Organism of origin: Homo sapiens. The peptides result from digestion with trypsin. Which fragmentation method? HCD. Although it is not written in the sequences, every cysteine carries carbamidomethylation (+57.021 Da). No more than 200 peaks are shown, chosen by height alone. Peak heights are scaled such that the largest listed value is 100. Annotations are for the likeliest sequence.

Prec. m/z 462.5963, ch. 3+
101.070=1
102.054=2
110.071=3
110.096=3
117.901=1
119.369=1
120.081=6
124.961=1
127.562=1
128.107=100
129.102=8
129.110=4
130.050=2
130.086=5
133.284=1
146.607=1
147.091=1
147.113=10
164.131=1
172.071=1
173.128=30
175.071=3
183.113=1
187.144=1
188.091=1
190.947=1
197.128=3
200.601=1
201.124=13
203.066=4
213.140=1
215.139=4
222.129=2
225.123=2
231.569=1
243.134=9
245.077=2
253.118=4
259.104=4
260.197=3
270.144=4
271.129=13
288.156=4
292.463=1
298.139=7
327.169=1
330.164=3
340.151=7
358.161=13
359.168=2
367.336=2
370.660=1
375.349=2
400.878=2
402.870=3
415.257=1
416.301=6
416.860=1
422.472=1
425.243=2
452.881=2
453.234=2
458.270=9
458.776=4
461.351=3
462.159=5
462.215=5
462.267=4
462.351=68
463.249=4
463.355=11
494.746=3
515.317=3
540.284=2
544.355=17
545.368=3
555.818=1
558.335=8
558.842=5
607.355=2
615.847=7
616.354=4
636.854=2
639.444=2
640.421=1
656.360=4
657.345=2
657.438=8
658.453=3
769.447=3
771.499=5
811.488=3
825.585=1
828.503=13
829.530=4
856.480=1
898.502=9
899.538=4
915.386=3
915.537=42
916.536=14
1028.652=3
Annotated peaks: 101.070 -> imm. Q | 128.107 -> a1 | 129.102 -> y1-18 | 129.110 -> a1 isotope | 130.086 -> y1-17 | 147.113 -> y1 | 172.071 -> int. GN | 173.128 -> int. SI-28 | 175.071 -> int. DS-28 | 183.113 -> int. SI-18 | 201.124 -> int. SI | 203.066 -> int. DS | 243.134 -> a2 | 253.118 -> b2-18 | 259.104 -> int. SGN | 260.197 -> y2 | 270.144 -> int. SIS-18 | 271.129 -> b2 | 288.156 -> int. SIS | 330.164 -> a3 | 340.151 -> b3-18 | 358.161 -> b3 | 359.168 -> b3 isotope | 416.301 -> y3 | 453.234 -> b4-18 | 458.270 -> y8(2+) | 458.776 -> y8(2+) isotope | 544.355 -> y4 | 558.335 -> y10(2+) | 615.847 -> y11(2+) | 616.354 -> y11(2+) isotope | 640.421 -> y5-17 | 657.438 -> y5 | 811.488 -> y7-17 | 828.503 -> y7 | 898.502 -> y8-17 | 915.537 -> y8 | 916.536 -> y8 isotope
Matches:
  (+42.01)-LDSISGNLQRIK (prob. 99%)
PTMs: acetylation on the N-terminus; Chemical formula: C59H104N18O20; Error: -0.3 ppm; Backbone bonds with an ion: 10 of 11; Protein match: EMILIN-2 (EMILIN2, Q9BXX0); Protein positions: 716-727; Protein's organism: Homo sapiens